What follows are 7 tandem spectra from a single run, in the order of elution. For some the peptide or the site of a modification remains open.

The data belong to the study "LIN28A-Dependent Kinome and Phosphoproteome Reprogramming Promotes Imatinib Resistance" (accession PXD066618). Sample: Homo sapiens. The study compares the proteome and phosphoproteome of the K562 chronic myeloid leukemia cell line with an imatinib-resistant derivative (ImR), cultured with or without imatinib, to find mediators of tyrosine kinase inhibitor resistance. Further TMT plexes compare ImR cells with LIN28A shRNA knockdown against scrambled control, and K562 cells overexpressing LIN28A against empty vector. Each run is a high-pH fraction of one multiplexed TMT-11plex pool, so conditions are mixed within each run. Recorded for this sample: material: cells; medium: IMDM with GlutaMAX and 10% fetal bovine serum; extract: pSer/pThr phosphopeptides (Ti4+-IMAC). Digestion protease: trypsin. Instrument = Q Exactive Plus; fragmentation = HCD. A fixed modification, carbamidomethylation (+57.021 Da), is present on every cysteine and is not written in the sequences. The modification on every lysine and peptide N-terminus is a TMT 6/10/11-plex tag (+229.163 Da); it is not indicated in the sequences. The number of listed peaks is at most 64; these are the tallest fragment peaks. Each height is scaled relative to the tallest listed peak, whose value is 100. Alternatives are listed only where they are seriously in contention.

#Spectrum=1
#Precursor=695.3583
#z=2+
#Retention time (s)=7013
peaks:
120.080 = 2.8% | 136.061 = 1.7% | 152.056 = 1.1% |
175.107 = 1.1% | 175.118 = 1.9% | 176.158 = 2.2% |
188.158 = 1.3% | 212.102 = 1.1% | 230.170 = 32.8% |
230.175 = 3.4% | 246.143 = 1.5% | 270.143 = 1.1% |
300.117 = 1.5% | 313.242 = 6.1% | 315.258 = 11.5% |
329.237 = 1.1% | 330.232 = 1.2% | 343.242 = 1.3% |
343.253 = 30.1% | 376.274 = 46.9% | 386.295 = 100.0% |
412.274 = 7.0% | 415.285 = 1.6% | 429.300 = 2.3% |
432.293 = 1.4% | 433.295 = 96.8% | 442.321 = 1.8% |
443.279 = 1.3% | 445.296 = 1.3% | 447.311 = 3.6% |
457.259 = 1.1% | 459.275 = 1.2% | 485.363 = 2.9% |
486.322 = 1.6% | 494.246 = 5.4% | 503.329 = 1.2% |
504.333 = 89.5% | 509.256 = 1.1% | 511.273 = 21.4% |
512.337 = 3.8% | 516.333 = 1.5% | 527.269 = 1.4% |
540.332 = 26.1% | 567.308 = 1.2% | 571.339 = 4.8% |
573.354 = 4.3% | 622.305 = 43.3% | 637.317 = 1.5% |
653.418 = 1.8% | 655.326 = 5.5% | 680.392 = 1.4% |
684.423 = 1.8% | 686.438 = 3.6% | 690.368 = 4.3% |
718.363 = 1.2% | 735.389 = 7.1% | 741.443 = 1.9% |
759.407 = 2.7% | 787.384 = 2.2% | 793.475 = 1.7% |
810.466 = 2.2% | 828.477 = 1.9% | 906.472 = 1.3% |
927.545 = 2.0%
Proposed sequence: not identified

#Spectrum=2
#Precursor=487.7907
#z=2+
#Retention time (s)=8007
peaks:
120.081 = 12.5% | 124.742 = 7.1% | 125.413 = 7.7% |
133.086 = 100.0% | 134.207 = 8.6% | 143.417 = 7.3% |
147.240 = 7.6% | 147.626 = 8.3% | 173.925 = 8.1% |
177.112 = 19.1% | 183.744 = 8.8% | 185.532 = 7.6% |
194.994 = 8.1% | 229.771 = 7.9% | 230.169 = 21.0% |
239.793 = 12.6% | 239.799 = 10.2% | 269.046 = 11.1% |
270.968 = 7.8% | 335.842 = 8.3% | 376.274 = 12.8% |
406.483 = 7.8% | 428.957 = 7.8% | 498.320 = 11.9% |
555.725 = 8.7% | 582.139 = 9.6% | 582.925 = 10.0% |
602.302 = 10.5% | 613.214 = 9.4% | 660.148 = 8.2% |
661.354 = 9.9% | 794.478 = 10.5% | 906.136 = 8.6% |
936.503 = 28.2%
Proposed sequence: no confident match

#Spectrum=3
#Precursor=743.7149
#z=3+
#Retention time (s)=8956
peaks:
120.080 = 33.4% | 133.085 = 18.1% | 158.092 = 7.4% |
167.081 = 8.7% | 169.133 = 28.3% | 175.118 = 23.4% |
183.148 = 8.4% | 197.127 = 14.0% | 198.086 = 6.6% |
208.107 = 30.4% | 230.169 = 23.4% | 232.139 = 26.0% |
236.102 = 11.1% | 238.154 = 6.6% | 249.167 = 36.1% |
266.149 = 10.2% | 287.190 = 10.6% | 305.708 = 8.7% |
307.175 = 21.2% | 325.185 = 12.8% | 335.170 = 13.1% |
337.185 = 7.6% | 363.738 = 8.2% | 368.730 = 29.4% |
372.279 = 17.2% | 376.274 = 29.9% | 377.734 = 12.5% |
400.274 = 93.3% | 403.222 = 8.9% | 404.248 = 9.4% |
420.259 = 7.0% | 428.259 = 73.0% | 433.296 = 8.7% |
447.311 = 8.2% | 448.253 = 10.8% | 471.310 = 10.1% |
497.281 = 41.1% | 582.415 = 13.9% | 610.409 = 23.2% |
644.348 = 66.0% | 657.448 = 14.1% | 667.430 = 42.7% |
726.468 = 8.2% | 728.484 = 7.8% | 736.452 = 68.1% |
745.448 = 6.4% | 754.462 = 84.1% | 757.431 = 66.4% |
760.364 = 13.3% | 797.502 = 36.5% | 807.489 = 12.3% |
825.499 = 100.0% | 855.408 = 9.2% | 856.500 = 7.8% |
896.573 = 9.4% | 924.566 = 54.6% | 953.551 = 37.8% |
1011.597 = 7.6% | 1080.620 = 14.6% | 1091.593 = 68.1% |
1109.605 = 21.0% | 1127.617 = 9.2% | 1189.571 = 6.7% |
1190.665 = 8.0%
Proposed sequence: GLPLGSAVSS[Phospho]PVLFS[Phospho]PVGR, firm, 98%
Modifications: phosphorylation on S10 and phosphorylation on S15
Calculated monoisotopic mass: 2228.1210 Da
Identified fragments: b7 (825.499); b2 (400.274); b6 (754.462); y4 (428.259); b6-18 (736.452); y7-98 (757.431); y6-98 (644.348); b8 (924.566); b5 (667.430); y5-98 (497.281); y9-98 (953.551); a7 (797.502); imm F (120.080); int. PV-28 (169.133); y2 (232.139); y1 (175.118); whole tag (230.169); b4 (610.409); a2 (372.279); b10-98 (1080.620); int. PV (197.127); a4 (582.415); b7-18 (807.489); b1 (287.190); a8 (896.573); y7 (855.408); a6 (726.468); y8-98 (856.500); b9 (1011.597); y1-17 (158.092)

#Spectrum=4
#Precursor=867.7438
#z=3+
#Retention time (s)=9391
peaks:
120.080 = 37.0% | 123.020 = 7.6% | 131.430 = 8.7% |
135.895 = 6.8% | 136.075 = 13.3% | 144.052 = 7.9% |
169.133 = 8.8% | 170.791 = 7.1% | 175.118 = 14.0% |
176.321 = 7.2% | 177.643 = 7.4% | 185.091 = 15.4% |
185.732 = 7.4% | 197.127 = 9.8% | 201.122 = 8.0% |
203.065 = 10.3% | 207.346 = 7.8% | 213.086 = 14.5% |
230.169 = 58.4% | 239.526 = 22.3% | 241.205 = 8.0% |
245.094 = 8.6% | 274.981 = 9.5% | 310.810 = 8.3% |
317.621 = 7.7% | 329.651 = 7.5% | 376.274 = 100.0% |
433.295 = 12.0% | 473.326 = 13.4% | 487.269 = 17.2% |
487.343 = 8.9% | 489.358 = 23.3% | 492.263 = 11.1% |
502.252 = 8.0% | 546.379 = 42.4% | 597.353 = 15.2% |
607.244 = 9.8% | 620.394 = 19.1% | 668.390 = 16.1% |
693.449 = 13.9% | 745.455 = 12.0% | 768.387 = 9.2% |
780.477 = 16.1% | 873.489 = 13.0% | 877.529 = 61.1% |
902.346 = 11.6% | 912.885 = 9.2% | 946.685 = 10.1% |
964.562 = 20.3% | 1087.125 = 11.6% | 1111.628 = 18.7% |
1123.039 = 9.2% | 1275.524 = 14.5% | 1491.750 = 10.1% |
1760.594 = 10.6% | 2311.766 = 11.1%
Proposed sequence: FDS[Phospho]NEEDSASVFSPSFGLK, good, 95%
Modifications: phosphorylation on S3
Calculated monoisotopic mass: 2600.2089 Da
Identified fragments: y1 (376.274); y6 (877.529); whole tag (230.169); y3 (546.379); imm F (120.080); y2 (489.358); y7 (964.562); y8 (1111.628); y5 (780.477); int. SP (185.091); y4 (693.449); b5 (902.346); b2 (492.263); int. DS (203.065)

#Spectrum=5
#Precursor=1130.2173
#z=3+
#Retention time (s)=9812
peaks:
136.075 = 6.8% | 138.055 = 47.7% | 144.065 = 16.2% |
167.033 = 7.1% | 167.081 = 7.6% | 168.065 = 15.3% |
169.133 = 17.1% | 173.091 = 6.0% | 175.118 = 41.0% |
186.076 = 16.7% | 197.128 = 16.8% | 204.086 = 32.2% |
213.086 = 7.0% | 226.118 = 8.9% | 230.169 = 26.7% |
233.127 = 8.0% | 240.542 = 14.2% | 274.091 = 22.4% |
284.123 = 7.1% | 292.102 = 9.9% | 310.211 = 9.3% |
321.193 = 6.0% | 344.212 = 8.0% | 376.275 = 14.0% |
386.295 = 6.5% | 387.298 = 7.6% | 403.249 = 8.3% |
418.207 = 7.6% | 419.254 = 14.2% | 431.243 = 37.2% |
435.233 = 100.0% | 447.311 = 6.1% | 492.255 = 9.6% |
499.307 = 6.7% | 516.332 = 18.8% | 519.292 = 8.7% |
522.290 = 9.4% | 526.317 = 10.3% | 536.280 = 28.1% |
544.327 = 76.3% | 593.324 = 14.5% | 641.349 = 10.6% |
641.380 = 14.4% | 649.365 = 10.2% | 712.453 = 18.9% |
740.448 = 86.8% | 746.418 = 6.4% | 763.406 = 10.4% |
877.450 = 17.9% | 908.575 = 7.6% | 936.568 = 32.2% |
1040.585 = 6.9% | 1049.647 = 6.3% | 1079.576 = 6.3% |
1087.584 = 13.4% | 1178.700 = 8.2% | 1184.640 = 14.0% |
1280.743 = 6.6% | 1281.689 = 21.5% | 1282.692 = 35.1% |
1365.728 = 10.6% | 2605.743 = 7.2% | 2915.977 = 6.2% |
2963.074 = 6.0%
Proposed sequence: no reliable match

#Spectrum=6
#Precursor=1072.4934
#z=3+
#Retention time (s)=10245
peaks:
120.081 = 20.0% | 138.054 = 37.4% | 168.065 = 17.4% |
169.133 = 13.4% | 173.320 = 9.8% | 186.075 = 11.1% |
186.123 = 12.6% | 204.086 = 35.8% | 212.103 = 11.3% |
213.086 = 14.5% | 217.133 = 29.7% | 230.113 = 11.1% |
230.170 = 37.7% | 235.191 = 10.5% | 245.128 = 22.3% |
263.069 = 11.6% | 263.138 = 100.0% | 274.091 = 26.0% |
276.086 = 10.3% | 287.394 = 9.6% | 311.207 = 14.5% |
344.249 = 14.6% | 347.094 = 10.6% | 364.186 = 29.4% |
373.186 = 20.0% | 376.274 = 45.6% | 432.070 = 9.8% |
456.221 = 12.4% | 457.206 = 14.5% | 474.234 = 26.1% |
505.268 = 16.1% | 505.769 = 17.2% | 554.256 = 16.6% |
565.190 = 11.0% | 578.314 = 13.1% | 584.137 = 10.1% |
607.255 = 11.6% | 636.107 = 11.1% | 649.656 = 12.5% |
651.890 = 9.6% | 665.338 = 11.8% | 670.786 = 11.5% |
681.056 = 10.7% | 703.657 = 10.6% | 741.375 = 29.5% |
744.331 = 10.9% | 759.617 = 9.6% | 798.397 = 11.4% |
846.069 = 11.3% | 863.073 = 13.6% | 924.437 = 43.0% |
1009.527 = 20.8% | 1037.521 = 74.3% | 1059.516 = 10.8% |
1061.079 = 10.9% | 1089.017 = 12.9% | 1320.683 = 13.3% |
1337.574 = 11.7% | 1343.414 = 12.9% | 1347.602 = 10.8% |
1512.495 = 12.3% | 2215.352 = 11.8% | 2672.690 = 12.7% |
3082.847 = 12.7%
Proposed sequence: not identified

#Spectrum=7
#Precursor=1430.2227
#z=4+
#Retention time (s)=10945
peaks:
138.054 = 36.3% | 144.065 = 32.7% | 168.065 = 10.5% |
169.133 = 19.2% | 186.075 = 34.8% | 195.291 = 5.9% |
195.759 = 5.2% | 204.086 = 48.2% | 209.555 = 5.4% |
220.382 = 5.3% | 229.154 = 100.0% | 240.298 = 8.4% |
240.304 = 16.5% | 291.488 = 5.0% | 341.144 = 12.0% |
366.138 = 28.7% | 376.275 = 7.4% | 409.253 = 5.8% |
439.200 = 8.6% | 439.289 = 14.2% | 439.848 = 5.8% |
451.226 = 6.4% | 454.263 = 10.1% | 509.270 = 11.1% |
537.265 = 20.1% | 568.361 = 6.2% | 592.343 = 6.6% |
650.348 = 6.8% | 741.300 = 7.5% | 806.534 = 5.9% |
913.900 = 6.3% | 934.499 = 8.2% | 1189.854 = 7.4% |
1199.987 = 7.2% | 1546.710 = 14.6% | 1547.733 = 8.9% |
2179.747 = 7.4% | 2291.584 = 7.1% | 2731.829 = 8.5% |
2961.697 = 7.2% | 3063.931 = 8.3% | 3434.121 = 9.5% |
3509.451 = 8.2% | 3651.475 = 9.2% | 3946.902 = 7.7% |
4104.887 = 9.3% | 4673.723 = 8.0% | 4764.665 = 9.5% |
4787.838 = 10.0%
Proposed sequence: no confident match